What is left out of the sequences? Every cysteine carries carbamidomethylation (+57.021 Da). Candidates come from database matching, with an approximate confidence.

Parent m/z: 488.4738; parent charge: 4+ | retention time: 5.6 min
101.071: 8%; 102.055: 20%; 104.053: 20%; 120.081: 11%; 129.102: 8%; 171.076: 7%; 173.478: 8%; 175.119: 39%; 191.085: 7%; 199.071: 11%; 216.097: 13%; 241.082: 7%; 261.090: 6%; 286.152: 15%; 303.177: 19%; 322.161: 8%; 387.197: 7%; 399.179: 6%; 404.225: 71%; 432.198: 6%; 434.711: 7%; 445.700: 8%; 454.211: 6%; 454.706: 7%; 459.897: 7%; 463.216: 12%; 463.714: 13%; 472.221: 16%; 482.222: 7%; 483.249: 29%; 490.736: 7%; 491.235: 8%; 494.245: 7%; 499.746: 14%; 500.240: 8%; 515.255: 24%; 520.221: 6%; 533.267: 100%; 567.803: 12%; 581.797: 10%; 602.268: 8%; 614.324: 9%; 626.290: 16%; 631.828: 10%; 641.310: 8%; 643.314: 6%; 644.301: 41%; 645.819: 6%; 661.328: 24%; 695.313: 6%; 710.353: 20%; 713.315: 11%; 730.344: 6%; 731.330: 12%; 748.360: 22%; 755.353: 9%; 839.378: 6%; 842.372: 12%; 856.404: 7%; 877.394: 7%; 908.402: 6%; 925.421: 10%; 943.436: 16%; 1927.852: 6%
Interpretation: NK(gg)HFNTSMESQETQR, 99%
Modified residues: a diglycine remnant of ubiquitin on K2 | Molecular formula: C78H123N27O30S | Precursor error: +0.6 ppm | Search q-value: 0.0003 | Order not fixed by the main ion series: N1-H3
Annotation: y4 533.27, y3 404.23, y5-NH3 644.30, y1 175.12, y5 661.33, y4-H2O 515.26, y6 748.36, immonium M 104.05, immonium E 102.06, y2 303.18, b7 2+ 472.22, b7 943.44, y2-NH3 286.15, internal NT 216.10, b7-NH3 2+ 463.71, y6-NH3 731.33, b7-H2O 2+ 463.22, immonium F 120.08, b7-H2O 925.42, b5 755.35, y5-H2O 2+ 322.16, b9 2+ 602.27, b4 641.31, immonium Q 101.07, b6 856.40, b3 494.25, y7 877.39, y3-NH3 387.20, b6-NH3 839.38, y6-H2O 730.34, internal ME 261.09, internal HFN 399.18, y5-H2O 643.31

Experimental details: Sample organism: Mus musculus. Cleaved with trypsin. MS/MS on Orbitrap Fusion, fragmentation by HCD.